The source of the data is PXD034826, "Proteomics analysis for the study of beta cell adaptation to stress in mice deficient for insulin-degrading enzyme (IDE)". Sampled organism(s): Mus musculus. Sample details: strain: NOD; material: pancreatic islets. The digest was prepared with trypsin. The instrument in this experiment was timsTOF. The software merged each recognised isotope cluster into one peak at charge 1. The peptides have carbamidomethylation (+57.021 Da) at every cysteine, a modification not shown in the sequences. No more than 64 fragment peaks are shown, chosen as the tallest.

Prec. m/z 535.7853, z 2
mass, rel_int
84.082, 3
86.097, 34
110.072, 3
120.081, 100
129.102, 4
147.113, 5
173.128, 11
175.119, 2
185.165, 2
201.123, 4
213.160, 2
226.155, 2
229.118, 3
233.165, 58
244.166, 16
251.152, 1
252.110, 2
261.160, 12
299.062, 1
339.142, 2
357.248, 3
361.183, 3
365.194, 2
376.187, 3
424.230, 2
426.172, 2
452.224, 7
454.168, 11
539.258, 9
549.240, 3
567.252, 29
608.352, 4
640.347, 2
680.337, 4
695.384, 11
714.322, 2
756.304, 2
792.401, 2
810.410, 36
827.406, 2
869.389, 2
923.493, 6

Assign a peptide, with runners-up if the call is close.
FLDSGGHLPK
Estimated confidence: 99%

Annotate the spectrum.
147.113 [y1], 244.166 [y2], 357.248 [y3], 608.352 [y6], 695.384 [y7], 810.410 [y8], 923.493 [y9], 261.160 [b2], 376.187 [b3], 714.322 [b7], 827.406 [b8], 129.102 [y1-H2O], 226.155 [y2-H2O], 792.401 [y8-H2O], 233.165 [a2], 201.123 [LD-CO internal], 229.118 [LD internal], 251.152 [HL internal], 252.110 [GGH internal], 339.142 [SGGH internal], 365.194 [GGHL internal], 84.082 [imm K-NH3], 86.097 [imm L/I], 110.072 [imm H], 120.081 [imm F]